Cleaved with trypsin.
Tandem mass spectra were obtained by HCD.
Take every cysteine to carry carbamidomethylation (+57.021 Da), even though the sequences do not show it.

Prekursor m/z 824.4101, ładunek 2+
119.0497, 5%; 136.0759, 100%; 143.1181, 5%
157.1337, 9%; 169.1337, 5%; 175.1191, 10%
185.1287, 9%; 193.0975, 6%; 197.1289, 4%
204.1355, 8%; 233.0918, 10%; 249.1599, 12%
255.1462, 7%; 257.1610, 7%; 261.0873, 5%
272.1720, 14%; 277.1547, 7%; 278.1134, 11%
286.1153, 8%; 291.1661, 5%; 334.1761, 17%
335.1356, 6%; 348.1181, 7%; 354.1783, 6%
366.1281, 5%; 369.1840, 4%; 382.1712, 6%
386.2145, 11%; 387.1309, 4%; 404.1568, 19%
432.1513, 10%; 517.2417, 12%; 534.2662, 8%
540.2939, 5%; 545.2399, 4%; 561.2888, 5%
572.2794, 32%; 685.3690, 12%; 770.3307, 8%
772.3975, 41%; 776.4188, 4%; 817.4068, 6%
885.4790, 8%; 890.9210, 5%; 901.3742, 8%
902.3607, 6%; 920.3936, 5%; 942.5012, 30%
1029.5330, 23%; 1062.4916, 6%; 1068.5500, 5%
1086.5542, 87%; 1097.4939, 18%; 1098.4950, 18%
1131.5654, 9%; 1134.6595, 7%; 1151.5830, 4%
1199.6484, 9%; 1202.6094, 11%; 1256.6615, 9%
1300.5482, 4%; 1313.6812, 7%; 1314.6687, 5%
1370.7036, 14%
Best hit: YNGGGIGSGISIGENPR (0.99)
Modified residues: none | Elemental formula: C69H110N22O25 | Calculated mass: 1646.8012 Da | Precursor error: +2.7 ppm | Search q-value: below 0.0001
Matched peaks: 136.0759 [imm(Y)] | 175.1191 [y1] | 255.1462 [y2-NH3] | 261.0873 [b2-NH3] | 272.1720 [y2] | 278.1134 [b2] | 286.1153 [int. NGGG] | 335.1356 [b3] | 386.2145 [y3] | 432.1513 [b5-NH3] | 545.2399 [b6-NH3] | 572.2794 [y5] | 685.3690 [y6] | 772.3975 [y7] | 885.4790 [y8] | 942.5012 [y9] | 1029.5330 [y10] | 1068.5500 [y11-H2O] | 1086.5542 [y11] | 1199.6484 [y12] | 1256.6615 [y13] | 1313.6812 [y14] | 1370.7036 [y15]
Probable co-eluting peptide: LAYSDPVMSDNYSGK (2+), giving 185.1287 [b2] | 204.1355 [y2] | 291.1661 [y3] | 770.3307 [y7] | 901.3742 [y8] | 1097.4939 [y10]